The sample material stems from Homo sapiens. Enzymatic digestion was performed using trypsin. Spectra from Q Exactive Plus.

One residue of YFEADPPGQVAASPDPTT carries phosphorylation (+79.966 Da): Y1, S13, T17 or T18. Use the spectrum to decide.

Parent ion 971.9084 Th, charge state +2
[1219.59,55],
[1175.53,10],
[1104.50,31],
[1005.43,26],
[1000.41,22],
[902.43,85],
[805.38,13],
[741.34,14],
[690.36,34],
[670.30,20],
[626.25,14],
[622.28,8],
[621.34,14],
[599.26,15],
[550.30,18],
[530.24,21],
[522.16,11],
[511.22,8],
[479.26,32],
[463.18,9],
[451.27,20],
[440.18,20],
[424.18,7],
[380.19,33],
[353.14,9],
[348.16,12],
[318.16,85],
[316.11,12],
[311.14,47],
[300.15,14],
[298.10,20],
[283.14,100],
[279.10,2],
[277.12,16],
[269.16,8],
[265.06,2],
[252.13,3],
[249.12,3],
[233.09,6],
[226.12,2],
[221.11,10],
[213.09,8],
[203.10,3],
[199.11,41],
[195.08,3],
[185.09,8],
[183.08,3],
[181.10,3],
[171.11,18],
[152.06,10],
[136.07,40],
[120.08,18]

YFEADPPGQVAAS(ph)PDPTT, with S13 as the site. The site that agrees with y2 at 221.11, y3 at 318.16 and y5 at 530.24 is S13 and not T17. The evidence from y2 at 221.11, y3 at 318.16 and y5 at 530.24 fits S13 and not T18. Placement on S13 fits b2 at 311.14, b9 at 1005.43 and b10 at 1104.50; placement on Y1 does not.

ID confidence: 0.99
Ion assignments: 283.14 a2, 318.16 y3, 1219.59 y13-H3PO4, 311.14 b2, 199.11 internal PT, 136.07 Imm-Y, 380.19 internal PPGQ, 479.26 internal PPGQV, 1104.50 b10, 1005.43 b9, 530.24 y5, 440.18 b3, 670.30 y7-H3PO4, 298.10 internal EAD-H2O, 120.08 Imm-F, 171.11 internal VA, 550.30 internal PPGQVA, 277.12 internal FE, 599.26 y6-H3PO4, 741.34 y8-H3PO4, 626.25 b5, 300.15 y3-H2O, 316.11 internal EAD, 348.16 internal FEA, 221.11 y2, 1175.53 b11, 463.18 internal FEAD, 511.22 b4, 185.09 internal DP-CO, 213.09 internal DP, 249.12 internal FE-CO, 203.10 y2-H2O, 252.13 internal PPG, 181.10 internal PT-H2O, 265.06 internal S(ph)P